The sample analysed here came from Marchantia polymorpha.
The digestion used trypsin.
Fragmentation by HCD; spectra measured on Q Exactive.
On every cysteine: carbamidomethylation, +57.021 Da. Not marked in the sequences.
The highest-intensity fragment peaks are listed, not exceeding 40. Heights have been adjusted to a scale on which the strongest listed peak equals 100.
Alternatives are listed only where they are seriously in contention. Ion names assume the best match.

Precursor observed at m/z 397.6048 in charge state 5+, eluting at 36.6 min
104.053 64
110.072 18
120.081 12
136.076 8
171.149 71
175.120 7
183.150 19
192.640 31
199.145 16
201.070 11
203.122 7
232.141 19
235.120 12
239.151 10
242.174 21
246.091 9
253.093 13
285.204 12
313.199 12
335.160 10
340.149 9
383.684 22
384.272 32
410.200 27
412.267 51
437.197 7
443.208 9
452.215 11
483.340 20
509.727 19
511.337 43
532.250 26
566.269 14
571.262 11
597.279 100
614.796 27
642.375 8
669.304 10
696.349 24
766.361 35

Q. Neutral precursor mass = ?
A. It comes to 1982.988 Da, via (m/z − 1.00728) × 5.

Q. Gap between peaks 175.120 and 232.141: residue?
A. Gap of 57.021 observed, consistent with residue mass 57.021 for glycine (G).

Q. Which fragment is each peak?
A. 175.12 y1, 232.14 y2, 532.25 y6, 669.30 y7, 335.16 y7^2, 766.36 y8, 383.68 y8^2, 452.22 y9^2, 509.73 y10^2, 566.27 y11^2, 614.80 y12^2, 410.20 y12^3, 313.20 b3, 412.27 b4, 511.34 b5, 642.38 b6, 443.21 y9-18^2, 239.15 b2-17, 285.20 a3, 384.27 a4, 483.34 a5, 171.15 int. VV-28, 199.15 int. VV, 235.12 int. HP, 246.09 int. MN, 253.09 int. DH, 104.05 immonium M, 110.07 immonium H

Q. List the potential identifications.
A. VRGVVMNPIDHPHGGGEGR
Confidence: high, 99%
Alternative assignments: none found

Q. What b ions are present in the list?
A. b3, b4, b5 and b6.

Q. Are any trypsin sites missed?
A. Number missed: 1, directly after R2.